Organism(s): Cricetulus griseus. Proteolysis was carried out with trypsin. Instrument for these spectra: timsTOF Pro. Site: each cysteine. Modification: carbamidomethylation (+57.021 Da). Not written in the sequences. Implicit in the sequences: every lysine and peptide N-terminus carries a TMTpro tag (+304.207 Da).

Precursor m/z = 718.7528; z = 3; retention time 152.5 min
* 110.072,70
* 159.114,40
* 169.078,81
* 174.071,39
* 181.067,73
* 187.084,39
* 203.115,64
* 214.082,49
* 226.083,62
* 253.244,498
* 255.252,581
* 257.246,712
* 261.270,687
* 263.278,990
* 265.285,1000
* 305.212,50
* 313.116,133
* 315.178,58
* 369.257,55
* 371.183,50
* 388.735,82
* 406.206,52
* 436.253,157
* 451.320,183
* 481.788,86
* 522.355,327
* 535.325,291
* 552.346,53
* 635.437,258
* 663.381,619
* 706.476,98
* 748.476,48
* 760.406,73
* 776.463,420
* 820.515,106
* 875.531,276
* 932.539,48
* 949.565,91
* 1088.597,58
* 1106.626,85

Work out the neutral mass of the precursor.
From (m/z − 1.00728) × 3 we get 2153.237 Da.

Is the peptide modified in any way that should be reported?
No, none to report.

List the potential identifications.
- MVQLVSSGVENALAK, 99%

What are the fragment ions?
{"whole tag": 305.212, "b1": 436.253, "y1": 451.320, "y2": 522.355, "b2": 535.325, "y3": 635.437, "b3": 663.381, "y4": 706.476, "b4": 776.463, "y5": 820.515, "b5": 875.531, "y6-17": 932.539, "y6": 949.565, "b8-18": 1088.597, "b8": 1106.626}

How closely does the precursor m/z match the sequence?
The m/z calculates to 718.7531, so the error is -0.4 ppm.

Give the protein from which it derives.
Perilipin (Plin2, G3IKA3), residues 168 to 182.

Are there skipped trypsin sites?
No site was missed.

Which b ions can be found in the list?
b1, b2, b3, b4, b5 and b8.